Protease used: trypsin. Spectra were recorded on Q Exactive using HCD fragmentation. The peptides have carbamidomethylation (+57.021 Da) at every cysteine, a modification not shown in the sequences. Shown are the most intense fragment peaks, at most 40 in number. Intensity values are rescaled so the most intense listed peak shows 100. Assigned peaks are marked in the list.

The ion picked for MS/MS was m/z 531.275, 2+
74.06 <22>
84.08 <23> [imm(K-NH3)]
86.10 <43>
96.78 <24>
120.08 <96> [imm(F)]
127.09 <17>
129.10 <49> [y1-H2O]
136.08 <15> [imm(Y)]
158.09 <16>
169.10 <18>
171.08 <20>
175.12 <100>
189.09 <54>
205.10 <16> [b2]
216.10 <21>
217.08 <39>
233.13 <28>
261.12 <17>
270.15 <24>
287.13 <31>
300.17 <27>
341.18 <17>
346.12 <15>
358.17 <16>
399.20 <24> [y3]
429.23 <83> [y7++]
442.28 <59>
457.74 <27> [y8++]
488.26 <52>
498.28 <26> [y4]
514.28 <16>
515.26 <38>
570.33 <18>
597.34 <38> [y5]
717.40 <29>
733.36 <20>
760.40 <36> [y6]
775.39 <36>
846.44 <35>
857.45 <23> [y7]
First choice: FGPYVVHDK
Match probability: 0.99
PTMs: none
Calculated mass: 1060.5342 Da
Backbone bonds with an ion: 6 of 8
Residues whose order the peaks leave open: H7-K9